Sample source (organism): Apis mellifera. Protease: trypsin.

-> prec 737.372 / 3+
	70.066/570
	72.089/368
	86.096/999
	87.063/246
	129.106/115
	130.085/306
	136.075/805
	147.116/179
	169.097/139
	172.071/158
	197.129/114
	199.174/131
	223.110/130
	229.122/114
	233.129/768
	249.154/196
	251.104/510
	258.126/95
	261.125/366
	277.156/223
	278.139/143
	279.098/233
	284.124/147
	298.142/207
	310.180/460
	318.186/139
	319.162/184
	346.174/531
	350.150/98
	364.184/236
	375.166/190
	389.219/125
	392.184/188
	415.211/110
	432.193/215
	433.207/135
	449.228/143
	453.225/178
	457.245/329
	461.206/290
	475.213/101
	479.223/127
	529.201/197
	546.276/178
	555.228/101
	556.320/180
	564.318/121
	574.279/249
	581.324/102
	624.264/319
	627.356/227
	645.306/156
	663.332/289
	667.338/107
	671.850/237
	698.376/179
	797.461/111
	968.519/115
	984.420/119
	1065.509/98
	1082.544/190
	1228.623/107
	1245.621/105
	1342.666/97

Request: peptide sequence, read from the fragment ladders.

The 3+ precursor ion, m/z 737.372, has neutral mass 2209.094 Da.

The y series is read from the C-terminus and starts from water plus a proton (19.018):
y1 147.116: +128.098 = K
y2 310.180: +163.064 = Y
y3 457.245: +147.065 = F
y4 556.320: +99.075 = V
y5 627.356: +71.036 = A
y6 698.376: +71.020 = A
y7 797.461: +99.085 = V
y9 968.519: +171.058 = maybe G + N; order not shown
y10 1082.544: +114.025 = N
y11 1245.621: +163.077 = Y
y12 1342.666: +97.045 = P
Going from the last y ion to the whole peptide (MH+): 867.44 = a gap (residues unknown)

b ladder, starting at 1.007 for a proton, read from the N-terminus:
b2 279.098: +278.091 = maybe D + Y, or F + M, or M + M(+15.99); order not shown
b3 392.184: +113.086 = L/I
b4 479.223: +87.039 = S

The complement of y 1342.666 lies 389.22 from b 479.223: a gap (residues unknown)

These steps get as far as (278.091 Da)LS(389.22 Da)PYN(171.058 Da)VAAVFYK, leaving the gaps open. Read L as L or I.

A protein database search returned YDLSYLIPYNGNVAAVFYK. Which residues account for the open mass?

The gap of 278.091 is YD, calculated 278.090.
The gap of 389.22 is YLI, calculated 389.231.
The gap of 171.058 is GN, calculated 171.064.
Peptide mass: 2209.110 Da (calculated).

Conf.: secure, 99%
Fragment ions: 70.07 immonium P | 86.10 immonium L/I | 129.11 y1-H2O | 130.09 y1-NH3 | 136.08 immonium Y | 147.12 y1 | 172.07 internal-NG | 229.12 y3++ | 233.13 internal-PY-CO | 251.10 a2 | 261.13 internal-PY | 277.16 internal-YL | 279.10 b2 | 310.18 y2 | 318.19 internal-AVF | 364.18 a3 | 375.17 internal-PYN | 389.22 internal-AAVF | 392.18 b3 | 432.19 internal-PYNG | 457.25 y3 | 461.21 b4-H2O | 479.22 b4 | 556.32 y4 | 624.26 b5-H2O | 627.36 y5 | 645.31 internal-PYNGNV | 663.33 y12-NH3++ | 671.85 y12++ | 698.38 y6 | 797.46 y7 | 968.52 y9 | 1065.51 y10-NH3 | 1082.54 y10 | 1228.62 y11-NH3 | 1245.62 y11 | 1342.67 y12